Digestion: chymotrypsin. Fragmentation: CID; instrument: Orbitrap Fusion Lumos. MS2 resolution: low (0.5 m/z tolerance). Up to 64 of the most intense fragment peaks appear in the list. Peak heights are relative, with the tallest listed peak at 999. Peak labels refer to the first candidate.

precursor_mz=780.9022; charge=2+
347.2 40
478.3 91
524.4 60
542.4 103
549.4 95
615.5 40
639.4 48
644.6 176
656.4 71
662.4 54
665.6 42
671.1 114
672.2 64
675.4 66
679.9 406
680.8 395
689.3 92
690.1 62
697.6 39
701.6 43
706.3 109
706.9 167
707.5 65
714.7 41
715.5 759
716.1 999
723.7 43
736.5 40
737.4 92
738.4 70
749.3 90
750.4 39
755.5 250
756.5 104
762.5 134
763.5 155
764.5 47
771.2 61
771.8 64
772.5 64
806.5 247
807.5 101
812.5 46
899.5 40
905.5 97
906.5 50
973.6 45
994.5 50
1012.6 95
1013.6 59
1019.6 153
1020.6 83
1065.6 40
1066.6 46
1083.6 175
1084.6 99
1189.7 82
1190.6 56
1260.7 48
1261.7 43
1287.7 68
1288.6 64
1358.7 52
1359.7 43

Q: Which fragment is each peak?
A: 478.3 y(5) | 524.4 b(7)-H2O | 542.4 b(7) | 549.4 y(6) | 639.4 b(8)-NH3 | 656.4 b(8) | 662.4 y(7) | 737.4 b(9)-H2O | 749.3 y(8) | 750.4 y(8) iso1 | 755.5 b(9) | 756.5 b(9) iso1 | 806.5 y(9) | 807.5 y(9) iso1 | 812.5 b(10) | 899.5 b(11) | 905.5 y(10) | 906.5 y(10) iso1 | 994.5 b(12)-H2O | 1012.6 b(12) | 1013.6 b(12) iso1 | 1019.6 y(11) | 1020.6 y(11) iso1 | 1065.6 b(13)-H2O | 1066.6 b(13)-NH3 | 1083.6 b(13) | 1084.6 b(13) iso1 | 1189.7 y(13) | 1190.6 y(13) iso1 | 1260.7 y(14) | 1261.7 y(14) iso1 | 1287.7 b(15) | 1288.6 b(15) iso1 | 1358.7 b(16) | 1359.7 b(16) iso1

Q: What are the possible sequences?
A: {"AGATAGLNVGSLAGM(ox)AAL": 0.99}

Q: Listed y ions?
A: y5, y6, y7, y8, y9, y10, y11, y13 and y14.

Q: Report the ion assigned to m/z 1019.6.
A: The peak at m/z 1019.6 is y(11): the last 11 residues (NVGSLAGMAAL), charge 1+.